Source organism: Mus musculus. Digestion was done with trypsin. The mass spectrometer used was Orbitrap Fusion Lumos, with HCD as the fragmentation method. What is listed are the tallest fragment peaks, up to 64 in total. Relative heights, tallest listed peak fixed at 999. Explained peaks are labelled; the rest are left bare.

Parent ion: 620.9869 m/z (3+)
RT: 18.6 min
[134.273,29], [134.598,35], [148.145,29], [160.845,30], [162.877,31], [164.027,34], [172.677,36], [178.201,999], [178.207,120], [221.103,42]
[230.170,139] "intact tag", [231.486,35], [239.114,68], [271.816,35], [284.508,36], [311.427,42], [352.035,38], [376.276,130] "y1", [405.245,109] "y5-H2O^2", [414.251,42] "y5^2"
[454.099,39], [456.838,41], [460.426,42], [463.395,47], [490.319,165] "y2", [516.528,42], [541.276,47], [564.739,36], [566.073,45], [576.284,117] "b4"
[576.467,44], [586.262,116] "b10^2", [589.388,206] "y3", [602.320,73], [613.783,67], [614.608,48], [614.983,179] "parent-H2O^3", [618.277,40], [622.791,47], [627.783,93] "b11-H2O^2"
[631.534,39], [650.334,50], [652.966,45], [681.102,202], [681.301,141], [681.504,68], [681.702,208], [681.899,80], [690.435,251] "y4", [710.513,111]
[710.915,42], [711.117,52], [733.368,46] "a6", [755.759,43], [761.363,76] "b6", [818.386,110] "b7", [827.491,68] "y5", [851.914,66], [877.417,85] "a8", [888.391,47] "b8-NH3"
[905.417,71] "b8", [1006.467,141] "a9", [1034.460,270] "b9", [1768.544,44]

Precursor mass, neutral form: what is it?
1859.939 Da, found by subtracting 1.00728 from the m/z and multiplying the difference by 3.

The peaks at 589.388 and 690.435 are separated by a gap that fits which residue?
Measured gap 101.047 versus residue mass 101.048: a match to threonine (T).

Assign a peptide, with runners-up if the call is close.
(tmt)-GSSDGQGSEHTVNK(tmt)
Assignment confidence: 99%

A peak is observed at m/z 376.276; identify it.
Ion: y1. m/z: 376.276. Corresponds to the last residue (K), charge 1+.

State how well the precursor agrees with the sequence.
Calculation gives m/z 620.9866, hence an error of +0.5 ppm.